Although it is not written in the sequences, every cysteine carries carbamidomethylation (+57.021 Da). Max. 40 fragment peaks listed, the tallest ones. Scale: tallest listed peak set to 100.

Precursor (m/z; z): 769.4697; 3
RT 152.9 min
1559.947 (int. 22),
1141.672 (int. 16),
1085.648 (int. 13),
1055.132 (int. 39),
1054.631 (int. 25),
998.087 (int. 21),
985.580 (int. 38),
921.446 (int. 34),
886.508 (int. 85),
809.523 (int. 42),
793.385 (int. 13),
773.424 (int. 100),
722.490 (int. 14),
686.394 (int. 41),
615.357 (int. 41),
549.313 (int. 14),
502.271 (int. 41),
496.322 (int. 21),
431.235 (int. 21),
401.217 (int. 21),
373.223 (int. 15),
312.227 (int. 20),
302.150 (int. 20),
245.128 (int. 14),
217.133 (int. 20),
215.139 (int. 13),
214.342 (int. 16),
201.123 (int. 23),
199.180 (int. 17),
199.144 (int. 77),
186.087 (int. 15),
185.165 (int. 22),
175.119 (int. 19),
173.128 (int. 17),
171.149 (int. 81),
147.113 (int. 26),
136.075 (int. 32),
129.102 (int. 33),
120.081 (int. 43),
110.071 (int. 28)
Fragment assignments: [(147.113, "y1 +K"), (496.322, "y4 +HLV"), (722.490, "y6 +LI"), (809.523, "y7 +S"), (1559.947, "y15"), (998.087, "y19^2"), (1054.631, "y20^2 +I"), (199.144, "b2 +VV"), (312.227, "b3 +I"), (1085.648, "b11"), (129.102, "y1-H2O"), (171.149, "a2"), (110.071, "imm(H)"), (1055.132, "y20^2 M+1")]
Candidates: {"VVIIANHPLGALDALSLIHLVK": "90%"}
Mods: none | Elemental formula: C108H184N28O27 | Theoretical neutral mass: 2305.3886 Da | Precursor mass error: -0.6 ppm | Matched intensity: 38% | Bonds covered: 8 of 21

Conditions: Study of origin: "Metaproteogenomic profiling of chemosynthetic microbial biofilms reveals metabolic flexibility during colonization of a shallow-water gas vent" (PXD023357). Protein cleavage by trypsin.